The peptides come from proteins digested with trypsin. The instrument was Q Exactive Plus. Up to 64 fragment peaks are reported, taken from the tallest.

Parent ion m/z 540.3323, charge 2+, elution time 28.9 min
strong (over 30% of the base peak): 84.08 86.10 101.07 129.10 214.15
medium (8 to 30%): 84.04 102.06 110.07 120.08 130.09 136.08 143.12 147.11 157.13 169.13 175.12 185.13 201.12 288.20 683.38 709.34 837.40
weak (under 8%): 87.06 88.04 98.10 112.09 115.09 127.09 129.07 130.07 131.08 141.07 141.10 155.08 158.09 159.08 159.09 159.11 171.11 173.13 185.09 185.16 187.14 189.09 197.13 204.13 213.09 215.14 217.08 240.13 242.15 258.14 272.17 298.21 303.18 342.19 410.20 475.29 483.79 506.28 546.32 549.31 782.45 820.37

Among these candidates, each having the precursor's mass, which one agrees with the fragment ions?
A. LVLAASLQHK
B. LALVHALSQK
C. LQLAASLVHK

Result: B, LALVHALSQK. The b and y ions that match come to 4 for A, 9 for B and 3 for C.

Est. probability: 0.99
Ion assignments: 84.04 immonium Q-NH3, 84.08 immonium K-NH3, 86.10 immonium L/I, 101.07 immonium Q, 110.07 immonium H, 129.10 y(1)-H2O, 130.09 y(1)-NH3, 147.11 y(1), 157.13 a(2), 185.13 b(2), 258.14 y(2)-NH3, 298.21 b(3), 342.19 y(6)(2+), 475.29 y(4), 483.79 y(9)(2+), 546.32 y(5), 683.38 y(6), 782.45 y(7)